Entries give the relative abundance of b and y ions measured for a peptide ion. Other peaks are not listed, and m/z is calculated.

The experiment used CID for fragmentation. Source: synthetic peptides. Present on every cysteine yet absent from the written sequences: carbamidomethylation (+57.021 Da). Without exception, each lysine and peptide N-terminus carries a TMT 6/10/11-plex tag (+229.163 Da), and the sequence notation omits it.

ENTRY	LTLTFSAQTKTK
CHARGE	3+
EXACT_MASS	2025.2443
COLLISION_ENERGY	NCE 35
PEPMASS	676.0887
mass/charge, Relative, annotation
343.254, 9, b1
376.276, 7, y1
417.794, 2, y3(2+)
444.302, 7, b2
468.318, 7, y4(2+)
477.323, 11, y2
532.347, 7, y5(2+)
557.386, 7, b3
567.866, 5, y6(2+)
611.382, 7, y7(2+)
658.434, 10, b4
684.916, 9, y8(2+)
735.440, 21, y9(2+)
775.471, 11, b10(2+)
791.982, 16, y10(2+)
805.502, 5, b5
825.995, 5, b11(2+)
834.581, 10, y3
842.506, 44, y11(2+)
892.534, 5, b6
935.629, 100, y4
963.571, 3, b7
1063.688, 3, y5
1091.630, 3, b8
1134.725, 2, y6
1192.677, 2, b9
1221.757, 2, y7

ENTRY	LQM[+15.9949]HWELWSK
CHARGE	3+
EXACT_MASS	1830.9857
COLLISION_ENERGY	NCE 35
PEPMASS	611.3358
mass/charge, Relative, annotation
343.254, 3, b1
376.276, 19, y1
378.207, 11, b4(2+)
463.308, 53, y2
471.313, 31, b2
535.768, 94, b6(2+)
539.300, 6, y6(2+)
592.310, 100, b7(2+)
618.348, 3, b3
649.387, 61, y3
685.350, 23, b8(2+)
728.866, 15, b9(2+)
755.407, 18, b4
762.471, 35, y4
891.514, 20, y5
1070.529, 1, b6
1077.593, 4, y6